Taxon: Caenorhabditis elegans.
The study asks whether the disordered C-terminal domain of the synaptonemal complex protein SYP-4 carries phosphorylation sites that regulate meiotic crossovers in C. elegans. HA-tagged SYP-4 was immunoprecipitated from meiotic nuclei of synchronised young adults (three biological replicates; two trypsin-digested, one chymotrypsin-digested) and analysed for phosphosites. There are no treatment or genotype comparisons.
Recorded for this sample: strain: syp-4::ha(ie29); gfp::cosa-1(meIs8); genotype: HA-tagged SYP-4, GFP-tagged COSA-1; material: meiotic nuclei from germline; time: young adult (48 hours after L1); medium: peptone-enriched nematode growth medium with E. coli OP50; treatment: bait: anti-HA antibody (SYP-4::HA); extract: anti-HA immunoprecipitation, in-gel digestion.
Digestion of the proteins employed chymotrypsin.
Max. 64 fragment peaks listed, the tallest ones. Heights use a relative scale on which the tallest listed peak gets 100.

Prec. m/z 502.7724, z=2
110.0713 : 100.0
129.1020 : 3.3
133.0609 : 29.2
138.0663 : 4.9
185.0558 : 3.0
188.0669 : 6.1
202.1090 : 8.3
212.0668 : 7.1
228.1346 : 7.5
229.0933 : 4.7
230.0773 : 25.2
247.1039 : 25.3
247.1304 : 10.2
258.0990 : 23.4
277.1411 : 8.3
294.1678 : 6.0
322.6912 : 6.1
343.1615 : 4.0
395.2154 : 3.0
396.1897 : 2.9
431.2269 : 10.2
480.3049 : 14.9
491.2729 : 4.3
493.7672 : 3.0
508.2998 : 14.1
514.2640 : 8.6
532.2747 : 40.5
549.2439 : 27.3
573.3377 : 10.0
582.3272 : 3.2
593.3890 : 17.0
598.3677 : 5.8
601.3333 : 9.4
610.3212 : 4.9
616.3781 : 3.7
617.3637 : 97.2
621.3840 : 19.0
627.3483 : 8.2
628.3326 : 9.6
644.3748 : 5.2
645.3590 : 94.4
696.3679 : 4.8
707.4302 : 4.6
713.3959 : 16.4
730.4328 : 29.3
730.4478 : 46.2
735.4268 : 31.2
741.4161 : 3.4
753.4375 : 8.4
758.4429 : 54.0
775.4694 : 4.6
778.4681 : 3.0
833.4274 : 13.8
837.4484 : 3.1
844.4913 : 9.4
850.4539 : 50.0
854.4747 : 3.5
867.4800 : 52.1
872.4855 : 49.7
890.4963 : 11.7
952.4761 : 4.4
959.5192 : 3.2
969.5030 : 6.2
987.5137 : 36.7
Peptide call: HHRTIINN (prob. 99%)
Monoisotopic mass: 1003.5312 Da
Error: -0.9 ppm
Matched intensity: 68%
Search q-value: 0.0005
From protein: Large ribosomal subunit protein uL3 (rpl-3, P50880)
Organism: Caenorhabditis elegans
Order not shown by the fragments: H2-R3
What each peak is: imm H = 110.07; y(1) = 133.06; internal-IN = 228.13; y(2)-H2O = 229.09; y(2)-NH3 = 230.08; y(2) = 247.10; a(2) = 247.13; internal-HR = 294.17; y(3)-NH3 = 343.16; internal-HRT = 395.22; b(3) = 431.23; precursor-H2O++ = 493.77; internal-HRTI = 508.30; b(4)-H2O = 514.26; b(4) = 532.27; a(5) = 617.36; b(5)-H2O = 627.35; b(5)-NH3 = 628.33; b(5) = 645.36; y(6)-NH3 = 713.40; a(6) = 730.45; b(6)-NH3 = 741.42; b(6) = 758.44; a(7) = 844.49; y(7)-NH3 = 850.45; b(7)-H2O = 854.47; y(7) = 867.48; b(7) = 872.49